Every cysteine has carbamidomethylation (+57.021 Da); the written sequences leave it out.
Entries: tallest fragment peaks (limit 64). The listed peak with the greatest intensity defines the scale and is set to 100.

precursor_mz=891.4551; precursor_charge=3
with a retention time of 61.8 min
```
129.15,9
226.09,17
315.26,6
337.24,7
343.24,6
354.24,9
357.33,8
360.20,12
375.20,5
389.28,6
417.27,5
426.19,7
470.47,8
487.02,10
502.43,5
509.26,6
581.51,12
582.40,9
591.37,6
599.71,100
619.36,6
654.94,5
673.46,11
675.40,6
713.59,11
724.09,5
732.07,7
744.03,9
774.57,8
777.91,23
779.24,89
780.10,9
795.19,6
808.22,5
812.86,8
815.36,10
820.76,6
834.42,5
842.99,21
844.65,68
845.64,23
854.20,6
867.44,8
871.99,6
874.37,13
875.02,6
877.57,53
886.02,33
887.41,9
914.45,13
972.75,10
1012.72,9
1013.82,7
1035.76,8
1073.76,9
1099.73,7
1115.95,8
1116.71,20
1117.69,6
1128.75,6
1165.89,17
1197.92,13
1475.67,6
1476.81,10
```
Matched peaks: 844.65 (y8); 972.75 (y9); 487.02 (y9^2); 1197.92 (y11); 599.71 (y11^2); 779.24 (y14^2); 914.45 (y17^2); 744.03 (y20^3); 1165.89 (y21^2); 815.36 (y22^3); 343.24 (b3); 1116.71 (b10); 1475.67 (b13); 1099.73 (b10-NH3); 315.26 (a3); 845.64 (y8 13C); 1117.69 (b10 13C)
Peptide: [Carbamyl]-ADITCNKNGVPFDPQKPTITSGIR [0.30]

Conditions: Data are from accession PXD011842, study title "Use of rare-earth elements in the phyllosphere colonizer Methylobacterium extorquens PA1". Species: Methylorubrum extorquens PA1. Conditions of this sample: strain: PA1; material: bacterial cells. Enzymatic digestion was performed using trypsin. Instrument: Orbitrap Fusion; fragmentation: HCD. Low-resolution MS/MS; allow 0.5 m/z on fragment masses.